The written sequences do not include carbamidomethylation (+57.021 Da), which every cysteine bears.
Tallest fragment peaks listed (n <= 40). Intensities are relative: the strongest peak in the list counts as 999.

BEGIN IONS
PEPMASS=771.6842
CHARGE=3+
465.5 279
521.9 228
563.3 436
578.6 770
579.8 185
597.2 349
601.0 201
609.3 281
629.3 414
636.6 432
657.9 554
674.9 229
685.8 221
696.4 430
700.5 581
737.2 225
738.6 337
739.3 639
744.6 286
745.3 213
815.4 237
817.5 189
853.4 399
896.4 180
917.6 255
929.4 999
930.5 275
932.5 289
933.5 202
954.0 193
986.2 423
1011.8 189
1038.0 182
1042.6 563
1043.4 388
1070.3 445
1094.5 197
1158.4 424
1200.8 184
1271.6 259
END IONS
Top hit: NLDHESSLM(ox)DIINDHSSVDR, probability 99%
Elemental formula: C93H149N29O38S
Precursor error: -1.4 ppm
Matched intensity: 63%
Protein's organism: Bacillus subtilis
Stretches of unproven order: N1-D3, S6-L8, M9-D10, S16-D19
Assignments: y8++ at 465.5 | y9++ at 521.9 | y5+ at 563.3 | y10++ at 578.6 | b5+ at 609.3 | b11++ at 636.6 | y17+++ at 657.9 | b6+ or y18+++ at 696.4 | y6+ at 700.5 | y7+ at 815.4 | y15++ at 853.4 | b8+ at 896.4 | y16++ at 917.6 | y8+ at 929.4 | y8+ M+1 at 930.5 | b17-H2O++ at 954.0 | y17++ at 986.2 | y9+ at 1042.6 | b19++ at 1070.3 | b10+ at 1158.4 | b11+ at 1271.6

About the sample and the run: The analysed material came from Bacillus subtilis subsp. subtilis str. 168. The study looks for new ribosome rescue factors in Bacillus subtilis and identifies YlmH as a ribosome-associated quality control factor. Proteomics of anti-FLAG pull-downs (YlmH-FLAG, other tagged proteins and an untagged control) confirmed that YlmH co-purifies with 50S ribosomal subunit proteins. Recorded for this sample: strain: 168; material: cells; medium: LB; extract: anti-FLAG affinity pull-down, in-gel tryptic digest. The protease used was trypsin. Spectrometer: Q Exactive Plus. Low-resolution MS/MS; allow 0.5 m/z on fragment masses.